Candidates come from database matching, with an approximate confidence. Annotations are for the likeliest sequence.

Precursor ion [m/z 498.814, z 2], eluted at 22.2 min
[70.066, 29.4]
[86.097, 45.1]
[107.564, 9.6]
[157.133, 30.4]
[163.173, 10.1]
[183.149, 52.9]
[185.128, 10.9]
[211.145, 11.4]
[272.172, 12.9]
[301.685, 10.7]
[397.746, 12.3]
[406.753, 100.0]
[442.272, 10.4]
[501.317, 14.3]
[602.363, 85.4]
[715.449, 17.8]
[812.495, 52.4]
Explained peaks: y2+ at 272.172, y4+ at 501.317, y5+ at 602.363, y5++ at 301.685, y6+ at 715.449, y7+ at 812.495, y7++ at 406.753, y8++ at 442.272, b2+ at 185.128, y7-H2O++ at 397.746, a2+ at 157.133, internal PL-CO at 183.149, internal PL at 211.145, imm. P at 70.066, imm. L/I at 86.097
Leading candidate: IAPLTTKPR (high, 99%)
Calculated monoisotopic mass: 995.6128 Da
Explained intensity: 96%
Backbone bonds with an ion: 6 of 8
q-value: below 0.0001
Residues whose order the peaks leave open: T6-K7, P8-R9

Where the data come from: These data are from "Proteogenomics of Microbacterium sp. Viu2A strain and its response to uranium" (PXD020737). Origin (species): Microbacterium sp. Sample conditions: strain: Viu2A. The proteins were cleaved with trypsin. The spectra were recorded on Q Exactive HF.